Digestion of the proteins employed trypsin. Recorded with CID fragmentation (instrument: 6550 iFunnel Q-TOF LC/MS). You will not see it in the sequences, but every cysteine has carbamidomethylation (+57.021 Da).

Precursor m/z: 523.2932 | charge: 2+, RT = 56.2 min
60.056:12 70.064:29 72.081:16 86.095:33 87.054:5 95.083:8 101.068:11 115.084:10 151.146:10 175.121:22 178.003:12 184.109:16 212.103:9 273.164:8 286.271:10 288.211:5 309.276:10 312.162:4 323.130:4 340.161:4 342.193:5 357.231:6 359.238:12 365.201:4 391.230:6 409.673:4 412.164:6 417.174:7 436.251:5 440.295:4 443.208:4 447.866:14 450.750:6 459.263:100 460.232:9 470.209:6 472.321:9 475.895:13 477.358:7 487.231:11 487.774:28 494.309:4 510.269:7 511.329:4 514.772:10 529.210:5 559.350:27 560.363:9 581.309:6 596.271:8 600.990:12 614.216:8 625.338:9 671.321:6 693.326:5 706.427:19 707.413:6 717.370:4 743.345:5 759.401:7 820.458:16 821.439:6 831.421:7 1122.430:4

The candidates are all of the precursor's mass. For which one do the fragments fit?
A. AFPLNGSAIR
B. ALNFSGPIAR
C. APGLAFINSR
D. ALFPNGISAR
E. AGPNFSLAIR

E

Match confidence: secure
Fragment matches: 175.121 = y1, 359.238 = y3, 472.321 = y4, 559.350 = y5, 706.427 = y6, 820.458 = y7, 459.263 = y8^2+, 487.774 = y9^2+, 340.161 = b4, 487.231 = b5, 450.750 = y8-NH3^2+, 323.130 = b4-NH3, 470.209 = b5-NH3, 514.772 = prec-NH3^2+, 184.109 = internal-PN-CO, 212.103 = internal-PN, 70.064 = imm P, 86.095 = imm L/I, 87.054 = imm N